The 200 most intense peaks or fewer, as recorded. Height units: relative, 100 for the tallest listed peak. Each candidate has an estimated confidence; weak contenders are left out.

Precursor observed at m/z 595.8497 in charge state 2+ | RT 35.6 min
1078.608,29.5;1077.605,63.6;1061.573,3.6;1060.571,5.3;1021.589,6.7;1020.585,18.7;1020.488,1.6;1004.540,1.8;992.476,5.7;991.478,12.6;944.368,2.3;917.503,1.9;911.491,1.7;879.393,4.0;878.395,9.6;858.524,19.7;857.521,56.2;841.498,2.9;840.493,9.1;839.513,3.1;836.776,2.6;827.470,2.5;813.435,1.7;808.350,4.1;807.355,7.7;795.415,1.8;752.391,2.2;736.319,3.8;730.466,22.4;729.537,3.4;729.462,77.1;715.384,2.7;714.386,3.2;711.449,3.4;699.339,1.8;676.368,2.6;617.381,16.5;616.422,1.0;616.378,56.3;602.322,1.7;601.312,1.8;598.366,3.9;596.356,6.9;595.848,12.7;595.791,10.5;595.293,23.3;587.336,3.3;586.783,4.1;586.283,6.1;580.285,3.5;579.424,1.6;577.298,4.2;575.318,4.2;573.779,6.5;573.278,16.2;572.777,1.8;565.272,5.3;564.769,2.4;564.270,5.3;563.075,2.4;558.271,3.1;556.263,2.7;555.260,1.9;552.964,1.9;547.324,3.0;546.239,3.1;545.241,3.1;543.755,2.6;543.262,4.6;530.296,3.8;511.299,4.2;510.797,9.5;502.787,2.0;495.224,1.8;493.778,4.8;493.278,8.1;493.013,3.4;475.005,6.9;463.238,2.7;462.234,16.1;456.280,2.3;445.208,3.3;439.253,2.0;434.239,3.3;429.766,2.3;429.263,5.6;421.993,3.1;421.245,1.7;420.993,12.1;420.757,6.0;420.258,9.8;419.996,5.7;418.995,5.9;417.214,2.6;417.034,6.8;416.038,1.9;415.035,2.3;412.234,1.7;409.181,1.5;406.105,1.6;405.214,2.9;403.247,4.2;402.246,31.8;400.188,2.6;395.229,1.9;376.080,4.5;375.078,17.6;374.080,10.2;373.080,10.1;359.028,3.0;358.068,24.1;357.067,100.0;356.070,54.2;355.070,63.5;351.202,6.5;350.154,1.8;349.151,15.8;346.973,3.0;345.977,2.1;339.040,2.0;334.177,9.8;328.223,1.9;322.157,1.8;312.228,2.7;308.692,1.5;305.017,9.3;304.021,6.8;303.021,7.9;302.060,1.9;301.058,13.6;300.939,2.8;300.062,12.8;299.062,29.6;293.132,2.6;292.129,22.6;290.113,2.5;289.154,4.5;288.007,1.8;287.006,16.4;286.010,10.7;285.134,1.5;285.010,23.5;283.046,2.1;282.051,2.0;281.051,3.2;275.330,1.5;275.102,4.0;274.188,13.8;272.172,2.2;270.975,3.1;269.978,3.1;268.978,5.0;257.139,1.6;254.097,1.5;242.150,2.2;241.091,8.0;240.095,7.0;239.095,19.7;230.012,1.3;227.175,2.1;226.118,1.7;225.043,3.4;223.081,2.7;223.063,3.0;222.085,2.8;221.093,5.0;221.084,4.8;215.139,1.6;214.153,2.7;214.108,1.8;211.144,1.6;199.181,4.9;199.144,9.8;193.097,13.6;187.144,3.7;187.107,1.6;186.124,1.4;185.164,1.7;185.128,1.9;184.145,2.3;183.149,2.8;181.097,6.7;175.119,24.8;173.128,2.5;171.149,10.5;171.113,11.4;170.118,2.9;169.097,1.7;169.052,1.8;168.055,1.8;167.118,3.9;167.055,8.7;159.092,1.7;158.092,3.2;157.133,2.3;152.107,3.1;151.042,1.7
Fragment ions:
- 158.092: y1-NH3
- 171.113: b2
- 175.119: y1
- 274.188: y2
- 308.692: y4++
- 334.177: b3
- 349.151: internal GYQ
- 350.154: internal GYQ isotope
- 395.229: b6++
- 402.246: y3
- 403.247: y3 isotope
- 405.214: internal YQL
- 429.263: y6++
- 429.766: y6++ isotope
- 434.239: a4
- 445.208: b4-NH3
- 456.280: internal QLK(hib)
- 462.234: b4
- 463.238: b4 isotope
- 510.797: y7++
- 511.299: y7++ isotope
- 547.324: a5
- 575.318: b5
- 587.336: p-NH3++
- 595.848: p++
- 596.356: p++ isotope
- 598.366: y4-H2O
- 616.378: y4
- 617.381: y4 isotope
- 729.462: y5
- 730.466: y5 isotope
- 840.493: y6-NH3
- 841.498: y6-NH3 isotope
- 857.521: y6
- 858.524: y6 isotope
- 917.503: b7
- 1020.585: y7
- 1021.589: y7 isotope
- 1060.571: y8-NH3
- 1061.573: y8-NH3 isotope
- 1077.605: y8
- 1078.608: y8 isotope
Matches:
* IGYQLK(hib)QVR (0.90)
Mods: hydroxyisobutyrylation on K6
Theoretical neutral mass: 1189.6819 Da
Mass error: +2.5 ppm
Matched intensity: 38%
Order not shown by the fragments: none

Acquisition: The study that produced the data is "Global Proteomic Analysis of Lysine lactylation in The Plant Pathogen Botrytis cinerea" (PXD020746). Sample details: organism: Botrytis cinerea; strain: B05.10; material: mycelium; genotype: wild type; medium: YEPD; extract: anti-lactyllysine enriched tryptic peptides. Digestion: trypsin. Spectra were recorded on Q Exactive HF using HCD fragmentation.